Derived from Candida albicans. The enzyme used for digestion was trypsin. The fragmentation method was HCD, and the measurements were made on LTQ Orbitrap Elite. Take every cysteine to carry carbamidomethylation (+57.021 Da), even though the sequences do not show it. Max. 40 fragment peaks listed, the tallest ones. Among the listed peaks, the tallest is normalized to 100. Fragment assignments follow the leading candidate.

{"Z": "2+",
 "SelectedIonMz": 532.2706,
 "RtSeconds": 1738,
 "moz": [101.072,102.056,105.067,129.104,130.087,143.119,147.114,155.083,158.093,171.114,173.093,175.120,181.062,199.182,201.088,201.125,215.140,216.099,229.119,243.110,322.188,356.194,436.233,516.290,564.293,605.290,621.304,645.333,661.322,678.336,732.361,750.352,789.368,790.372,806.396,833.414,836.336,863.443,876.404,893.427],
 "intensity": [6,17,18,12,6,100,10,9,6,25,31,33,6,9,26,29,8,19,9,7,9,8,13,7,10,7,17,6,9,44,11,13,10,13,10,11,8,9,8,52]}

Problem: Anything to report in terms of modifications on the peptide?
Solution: Nope.

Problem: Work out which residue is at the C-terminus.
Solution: Arginine (R)

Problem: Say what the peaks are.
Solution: 175.120 (y1+), 322.188 (y2+), 436.233 (y3+), 564.293 (y4+), 678.336 (y5+), 806.396 (y6+), 893.427 (y7+), 171.114 (b2+), 158.093 (y1-NH3+), 789.368 (y6-NH3+), 876.404 (y7-NH3+), 143.119 (a2+), 201.125 (internal IS), 216.099 (internal SQ), 243.110 (internal QN), 101.072 (imm(Q))

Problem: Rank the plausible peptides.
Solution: GISQNQNFR (prob. 99%)